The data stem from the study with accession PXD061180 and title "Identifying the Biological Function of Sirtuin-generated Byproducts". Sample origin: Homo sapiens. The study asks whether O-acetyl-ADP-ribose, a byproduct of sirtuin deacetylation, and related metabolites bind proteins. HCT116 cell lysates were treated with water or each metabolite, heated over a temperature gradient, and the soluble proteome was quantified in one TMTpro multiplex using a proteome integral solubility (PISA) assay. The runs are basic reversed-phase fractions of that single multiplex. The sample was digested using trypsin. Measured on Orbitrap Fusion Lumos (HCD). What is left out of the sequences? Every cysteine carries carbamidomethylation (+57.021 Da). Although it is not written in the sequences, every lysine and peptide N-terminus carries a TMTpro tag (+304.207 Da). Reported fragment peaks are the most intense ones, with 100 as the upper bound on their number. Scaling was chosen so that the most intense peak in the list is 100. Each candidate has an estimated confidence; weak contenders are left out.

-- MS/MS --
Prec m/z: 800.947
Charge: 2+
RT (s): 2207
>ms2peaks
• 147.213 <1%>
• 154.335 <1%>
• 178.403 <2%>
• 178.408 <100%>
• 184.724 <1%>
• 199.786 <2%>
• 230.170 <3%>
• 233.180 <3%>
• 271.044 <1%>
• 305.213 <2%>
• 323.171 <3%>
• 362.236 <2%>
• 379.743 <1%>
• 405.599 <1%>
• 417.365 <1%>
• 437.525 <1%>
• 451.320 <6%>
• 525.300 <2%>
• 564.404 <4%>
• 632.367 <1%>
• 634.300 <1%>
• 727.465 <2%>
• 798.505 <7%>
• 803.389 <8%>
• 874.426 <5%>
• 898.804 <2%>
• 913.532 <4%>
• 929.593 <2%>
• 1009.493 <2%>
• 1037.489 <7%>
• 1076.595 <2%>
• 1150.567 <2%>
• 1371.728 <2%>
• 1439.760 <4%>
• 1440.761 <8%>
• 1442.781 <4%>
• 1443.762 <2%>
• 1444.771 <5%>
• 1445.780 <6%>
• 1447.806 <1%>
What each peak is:
m/z 451.320: y1
m/z 564.404: y2
m/z 727.465: y3
m/z 798.505: y4
m/z 913.532: y5
m/z 1076.595: y6
m/z 362.236: b1
m/z 525.300: b2
m/z 803.389: b4
m/z 874.426: b5
m/z 1037.489: b6
m/z 1150.567: b7
m/z 1009.493: a6
m/z 305.213: intact tag
Putative peptide: GYYDAYLK
Confidence: high, 99%
Other candidates: none found
Mods: only the fixed ones | Backbone bonds with an ion: 7 of 7 | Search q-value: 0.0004 | Species: Homo sapiens | Observed mass: 1599.879 Da | Residues whose order the peaks leave open: none